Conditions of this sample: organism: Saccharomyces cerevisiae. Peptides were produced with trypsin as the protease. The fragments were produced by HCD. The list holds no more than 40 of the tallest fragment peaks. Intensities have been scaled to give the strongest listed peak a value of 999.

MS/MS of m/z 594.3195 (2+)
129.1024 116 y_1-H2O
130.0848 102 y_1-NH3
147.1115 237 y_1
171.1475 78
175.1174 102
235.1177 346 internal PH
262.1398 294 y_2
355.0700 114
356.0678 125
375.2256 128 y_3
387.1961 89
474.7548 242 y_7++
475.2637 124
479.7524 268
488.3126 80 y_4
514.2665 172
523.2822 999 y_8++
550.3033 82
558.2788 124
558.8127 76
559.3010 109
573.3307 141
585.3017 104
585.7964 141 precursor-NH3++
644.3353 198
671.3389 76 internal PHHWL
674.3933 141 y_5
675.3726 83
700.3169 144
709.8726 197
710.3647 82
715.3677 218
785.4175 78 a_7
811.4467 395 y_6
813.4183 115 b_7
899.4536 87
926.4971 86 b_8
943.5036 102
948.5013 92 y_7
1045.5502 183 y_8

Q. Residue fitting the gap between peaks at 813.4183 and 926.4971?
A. The gap amounts to 113.0788; the matching residue is leucine or isoleucine (L/I) at residue mass 113.0841.

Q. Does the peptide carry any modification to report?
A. None to report.

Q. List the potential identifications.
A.
1. AAPHHWLLDK, probability 0.99

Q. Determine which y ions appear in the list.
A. y1, y2, y3, y4, y5, y6, y7 and y8.

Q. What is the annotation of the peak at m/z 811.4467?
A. The peak at m/z 811.4467 is the ion y_6, which here means the last 6 residues (HWLLDK), charge 1+.

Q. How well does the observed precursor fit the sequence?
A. m/z (calc) = 594.3196; error = -0.2 ppm.

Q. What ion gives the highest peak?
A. m/z 523.2822 is labelled y_8++, which refers to the last 8 residues (PHHWLLDK), charge 2+.